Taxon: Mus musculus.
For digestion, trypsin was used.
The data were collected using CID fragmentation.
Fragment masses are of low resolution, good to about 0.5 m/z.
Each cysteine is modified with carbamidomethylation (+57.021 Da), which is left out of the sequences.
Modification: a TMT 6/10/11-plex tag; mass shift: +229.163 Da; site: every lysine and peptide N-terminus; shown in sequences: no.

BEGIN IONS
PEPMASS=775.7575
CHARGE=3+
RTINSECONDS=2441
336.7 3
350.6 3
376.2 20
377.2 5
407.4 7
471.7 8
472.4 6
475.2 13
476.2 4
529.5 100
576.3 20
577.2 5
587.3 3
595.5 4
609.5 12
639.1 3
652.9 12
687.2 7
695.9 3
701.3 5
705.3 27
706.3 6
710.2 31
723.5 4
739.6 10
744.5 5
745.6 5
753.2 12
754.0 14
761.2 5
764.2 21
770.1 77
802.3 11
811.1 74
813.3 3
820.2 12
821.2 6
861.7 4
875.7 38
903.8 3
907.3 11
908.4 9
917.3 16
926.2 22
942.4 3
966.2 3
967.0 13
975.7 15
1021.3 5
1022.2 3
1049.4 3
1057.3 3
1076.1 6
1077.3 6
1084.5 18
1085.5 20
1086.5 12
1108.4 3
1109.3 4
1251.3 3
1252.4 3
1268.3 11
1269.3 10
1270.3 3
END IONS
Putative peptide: KIIEDCSNSDETVK
Probability: 0.99
Not ruled out: none found
Modifications: only the fixed ones
Chemical formula: C90[13C]12H172N21[15N]3O34S
Explained intensity: 63%
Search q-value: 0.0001
Precursor neutral mass: 2324.251 Da
Interpreted peaks:
* 376.2 = y1 +K
* 475.2 = y2 +V
* 576.3 = y3 +T
* 705.3 = y4 +E
* 820.2 = y5 +D
* 907.3 = y6 +S
* 1021.3 = y7 +N
* 1108.4 = y8 +S
* 1268.3 = y9 +C
* 587.3 = b1 +K
* 350.6 = b2++ +I
* 942.4 = b4 +IE
* 471.7 = b4++
* 529.5 = b5++ +D
* 609.5 = b6++ +C
* 652.9 = b7++ +S
* 710.2 = b8++ +N
* 753.2 = b9++ +S
* 811.1 = b10++ +D
* 875.7 = b11++ +E
* 926.2 = b12++ +T
* 975.7 = b13++ +V
* 687.2 = y4-H2O
* 917.3 = b12-NH3++ or b12-H2O++
* 377.2 = y1 isotope
* 476.2 = y2 isotope
* 577.2 = y3 isotope
* 706.3 = y4 isotope
* 821.2 = y5 isotope
* 1022.2 = y7 isotope
* 1269.3 = y9 isotope